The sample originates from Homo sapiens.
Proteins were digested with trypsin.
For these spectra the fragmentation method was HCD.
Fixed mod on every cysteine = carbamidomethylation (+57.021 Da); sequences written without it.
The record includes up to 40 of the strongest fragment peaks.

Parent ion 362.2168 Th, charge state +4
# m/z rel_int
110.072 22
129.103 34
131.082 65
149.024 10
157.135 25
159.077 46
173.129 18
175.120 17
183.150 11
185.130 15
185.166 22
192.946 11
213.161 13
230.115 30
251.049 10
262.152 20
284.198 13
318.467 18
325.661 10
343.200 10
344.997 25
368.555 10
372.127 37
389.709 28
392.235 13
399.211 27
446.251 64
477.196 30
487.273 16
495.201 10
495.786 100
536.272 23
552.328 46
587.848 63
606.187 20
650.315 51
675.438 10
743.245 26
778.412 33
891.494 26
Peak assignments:
175.120 → y1
262.152 → y2
399.211 → y3
536.272 → y4
650.315 → y5
325.661 → y5^2+
778.412 → y6
389.709 → y6^2+
891.494 → y7
446.251 → y7^2+
495.786 → y8^2+
552.328 → y9^2+
368.555 → y9^3+
587.848 → y10^2+
392.235 → y10^3+
343.200 → b4
487.273 → y8-NH3^2+
173.129 → a2
131.082 → internal SA-CO
157.135 → internal AI-CO
159.077 → internal SA
185.130 → internal AI
185.166 → internal IV-CO
213.161 → internal IV
230.115 → internal SAA
284.198 → internal AIV
110.072 → H immonium
Candidates, best first:
1. LSAAIVLKNHHSR - 99%
Mods: none | Calculated mass: 1444.8263 Da | Matched intensity: 77% | Organism: Homo sapiens | Stretches of unproven order: L1-A3